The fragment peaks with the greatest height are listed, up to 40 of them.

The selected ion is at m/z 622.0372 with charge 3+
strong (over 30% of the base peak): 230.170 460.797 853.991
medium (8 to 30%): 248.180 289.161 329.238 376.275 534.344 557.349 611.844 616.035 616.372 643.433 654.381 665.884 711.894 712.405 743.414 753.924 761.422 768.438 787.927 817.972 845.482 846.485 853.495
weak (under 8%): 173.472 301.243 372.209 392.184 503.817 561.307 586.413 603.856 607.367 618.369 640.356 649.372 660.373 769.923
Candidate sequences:
- (tmt)-VLDTAEK(tmt)DASK(tmt) 99%
Calculated monoisotopic mass: 1863.0922 Da
Explained intensity: 38%
Cleavages seen: 8 of 10
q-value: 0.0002
Protein match: Cytochrome oxidase c assembly-domain-containing protein (CTHT_0044980, G0S990)
Residues: 203-213
Organism: Chaetomium thermophilum
Measured neutral mass: 1863.090 Da
Interpreted peaks: 230.170 is whole tag; 301.243 is a1; 329.238 is b1; 376.275 is y1; 503.817 is y5++; 534.344 is y3; 557.349 is b3; 603.856 is y7++; 616.035 is prec-H2O+++; 616.372 is prec-H2O+++ isotope; 649.372 is y4; 654.381 is y8++; 665.884 is b8++; 711.894 is y9++; 768.438 is y10++

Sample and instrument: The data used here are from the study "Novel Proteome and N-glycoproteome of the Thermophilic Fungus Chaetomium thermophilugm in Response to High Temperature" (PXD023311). The sample material stems from Thermochaetoides thermophila. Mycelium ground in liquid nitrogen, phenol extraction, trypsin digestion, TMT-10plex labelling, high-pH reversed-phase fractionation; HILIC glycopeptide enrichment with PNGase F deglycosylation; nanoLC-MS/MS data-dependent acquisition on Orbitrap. Conditions of this sample: strain: CGMCC 3.17990; material: mycelium; medium: CCM medium; time: 3 days growth; temperature: 30, 50 and 55 °C mixed in one TMT set; fraction: 15. The sample was digested using trypsin. Instrument and fragmentation method: Q Exactive Plus, HCD.